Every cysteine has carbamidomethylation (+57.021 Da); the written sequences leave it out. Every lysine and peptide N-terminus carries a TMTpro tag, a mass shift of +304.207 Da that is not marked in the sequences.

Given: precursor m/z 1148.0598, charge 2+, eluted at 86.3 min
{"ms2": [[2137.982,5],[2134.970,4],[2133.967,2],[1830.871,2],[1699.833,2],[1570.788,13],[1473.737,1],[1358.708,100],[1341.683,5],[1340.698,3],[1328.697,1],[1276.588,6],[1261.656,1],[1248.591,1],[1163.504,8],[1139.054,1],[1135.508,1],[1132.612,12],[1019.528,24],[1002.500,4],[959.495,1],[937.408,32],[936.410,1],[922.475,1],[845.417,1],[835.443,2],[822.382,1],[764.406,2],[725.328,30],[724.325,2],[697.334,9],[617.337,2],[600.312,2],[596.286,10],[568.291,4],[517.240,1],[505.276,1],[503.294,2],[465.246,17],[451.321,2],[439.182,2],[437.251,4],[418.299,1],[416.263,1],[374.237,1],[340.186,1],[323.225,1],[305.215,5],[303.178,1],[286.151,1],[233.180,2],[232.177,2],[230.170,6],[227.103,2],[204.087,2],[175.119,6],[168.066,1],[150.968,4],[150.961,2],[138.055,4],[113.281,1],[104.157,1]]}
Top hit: CMEPDPEIPSAFNSLQR (prob. 99%)
Mods: only the fixed ones
Formula: C92[13C]7H156N24[15N]2O32S2
Precursor error: +2.4 ppm
Bonds covered: 16 of 16
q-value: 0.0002
Observed mass: 2294.105 Da
Order not fixed by the main ion series: none
Assignments: 175.119 y1+, 227.103 EP internal, 286.151 y2-NH3+, 303.178 y2+, 305.215 tag ion, 340.186 PEI internal, 416.263 y3+, 437.251 a1+, 439.182 EPDP internal, 465.246 b1+, 503.294 y4+, 517.240 PSAFN internal, 568.291 a2+, 596.286 b2+, 600.312 y5-NH3+, 617.337 y5+, 697.334 a3+, 725.328 b3+, 764.406 y6+, 822.382 b4+, 835.443 y7+, 922.475 y8+, 937.408 b5+, 1002.500 y9-NH3+, 1019.528 y9+, 1132.612 y10+, 1135.508 a7+, 1139.054 prec-H2O++, 1163.504 b7+, 1248.591 a8+, 1261.656 y11+, 1276.588 b8+, 1340.698 y12-H2O+, 1341.683 y12-NH3+, 1358.708 y12+, 1473.737 y13+, 1570.788 y14+, 1699.833 y15+, 1830.871 y16+

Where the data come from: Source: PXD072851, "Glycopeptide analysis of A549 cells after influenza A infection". The sample: organism: Homo sapiens; influenza A virus; strain: A549; material: cells; fraction: F13. Digestion: trypsin. Dissociation method: HCD.